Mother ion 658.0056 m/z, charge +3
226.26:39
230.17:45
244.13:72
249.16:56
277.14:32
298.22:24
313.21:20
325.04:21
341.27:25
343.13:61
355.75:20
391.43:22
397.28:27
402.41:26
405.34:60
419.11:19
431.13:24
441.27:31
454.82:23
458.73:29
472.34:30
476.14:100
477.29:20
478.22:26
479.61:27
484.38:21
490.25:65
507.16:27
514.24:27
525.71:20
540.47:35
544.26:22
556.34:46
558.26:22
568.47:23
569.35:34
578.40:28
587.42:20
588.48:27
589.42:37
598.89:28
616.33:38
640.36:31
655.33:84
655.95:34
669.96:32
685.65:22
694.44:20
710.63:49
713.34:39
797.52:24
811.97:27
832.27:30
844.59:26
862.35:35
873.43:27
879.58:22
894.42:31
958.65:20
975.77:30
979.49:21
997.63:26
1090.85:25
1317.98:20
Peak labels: 313.21 (y2) | 441.27 (y3) | 556.34 (y4) | 655.33 (y5) | 997.63 (y8) | 277.14 (b2) | 405.34 (b3) | 476.14 (b4) | 589.42 (b5) | 862.35 (b8) | 249.16 (a2) | 477.29 (b4 13C)
Peptide matches:
- IYQALTDGIDNLVDKFF, probability 99%
Calculated monoisotopic mass: 1970.9989 Da | Bond coverage: 10 of 16 | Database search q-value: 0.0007 | Observed mass: 1970.995 Da | Peptide ends: one end was not made by the enzyme | Stretches of unproven order: I1-Y2, T6-G8, D10-L12

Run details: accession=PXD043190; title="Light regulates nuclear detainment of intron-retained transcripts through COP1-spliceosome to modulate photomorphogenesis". This sample is of Arabidopsis thaliana origin. Sample details: genotype: DCS4 overexpression (Flag tag); treatment: immunoprecipitation bait DCS4 (Flag tag). enzyme=trypsin. The fragmentation method was HCD, and the measurements were made on Orbitrap Fusion. Fragment tolerance: 0.5 m/z.